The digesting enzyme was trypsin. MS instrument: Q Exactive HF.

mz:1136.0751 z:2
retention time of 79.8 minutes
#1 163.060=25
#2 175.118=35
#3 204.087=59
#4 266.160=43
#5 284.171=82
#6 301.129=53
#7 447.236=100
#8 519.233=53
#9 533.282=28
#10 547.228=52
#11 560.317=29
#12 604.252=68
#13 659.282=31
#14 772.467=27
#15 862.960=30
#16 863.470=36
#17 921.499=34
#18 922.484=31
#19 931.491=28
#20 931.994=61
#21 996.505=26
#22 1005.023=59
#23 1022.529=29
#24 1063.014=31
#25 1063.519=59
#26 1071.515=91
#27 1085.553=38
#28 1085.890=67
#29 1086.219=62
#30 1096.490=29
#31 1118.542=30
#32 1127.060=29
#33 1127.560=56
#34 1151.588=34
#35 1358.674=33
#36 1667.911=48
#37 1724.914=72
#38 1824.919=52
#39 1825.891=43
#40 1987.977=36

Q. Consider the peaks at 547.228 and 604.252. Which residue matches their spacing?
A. They sit 57.024 apart, and that matches glycine (G) (residue mass 57.021).

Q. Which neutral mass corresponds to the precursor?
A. 2270.136 Da, i.e. (m/z − 1.00728) × 2.

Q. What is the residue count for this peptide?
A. A total of 18 residues.

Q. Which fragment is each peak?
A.
ion	m/z
y2	284.171
y3	447.236
y4	560.317
y6	772.467
y13	1667.911
y14	1724.914
y14^2+	862.960
y15^2+	931.491
y16^2+	1005.023
b4	547.228
b5	604.252
b15	1824.919
b16	1987.977
b17^2+	1063.014
y2-H2O	266.160
y15-H2O^2+	922.484
y16-NH3^2+	996.505
a4	519.233
precursor-H2O^2+	1127.060
precursor-NH3^2+	1127.560
YH internal	301.129
y14^2+ M+1	863.470
y15^2+ M+1	931.994
b17^2+ M+1	1063.519

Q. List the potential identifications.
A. FDFHGPNFFFKDVLIYHK [secure, 99%]

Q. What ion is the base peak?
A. For m/z 447.236, the assignment is y3: the last 3 residues (YHK), charge 1+.

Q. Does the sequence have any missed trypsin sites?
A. Missed cleavage count: 1; located after K11.

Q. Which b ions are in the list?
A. b4, b5, b15, b16 and b17.

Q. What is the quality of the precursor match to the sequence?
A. That is an error of +1.9 ppm, since the calculated m/z is 1136.0729.